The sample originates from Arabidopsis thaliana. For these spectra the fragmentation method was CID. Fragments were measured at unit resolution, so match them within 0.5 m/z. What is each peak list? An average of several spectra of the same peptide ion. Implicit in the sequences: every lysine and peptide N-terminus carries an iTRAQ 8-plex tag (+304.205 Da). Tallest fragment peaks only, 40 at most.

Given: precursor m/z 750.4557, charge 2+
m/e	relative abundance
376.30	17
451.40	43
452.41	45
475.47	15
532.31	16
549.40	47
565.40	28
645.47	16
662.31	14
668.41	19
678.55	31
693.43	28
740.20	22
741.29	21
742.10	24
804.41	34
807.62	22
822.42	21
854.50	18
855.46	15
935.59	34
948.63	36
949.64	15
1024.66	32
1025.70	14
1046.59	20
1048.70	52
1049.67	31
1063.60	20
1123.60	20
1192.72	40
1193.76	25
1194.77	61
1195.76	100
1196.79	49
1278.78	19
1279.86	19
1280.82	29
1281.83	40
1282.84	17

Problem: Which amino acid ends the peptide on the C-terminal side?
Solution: K = lysine.

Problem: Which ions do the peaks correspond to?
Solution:
y7 1048.70
b1 452.41
y1 451.40
y6 935.59
b3 678.55
b2 565.40
y4 693.43
b4 807.62
y5 822.42

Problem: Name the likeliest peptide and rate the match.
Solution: FLIENGAK (confidence 99%)

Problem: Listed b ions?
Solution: b1, b2, b3 and b4.

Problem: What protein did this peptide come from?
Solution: Phosphoglycerate kinase 2, chloroplastic (At1g56190, P50318), residues 123 to 130.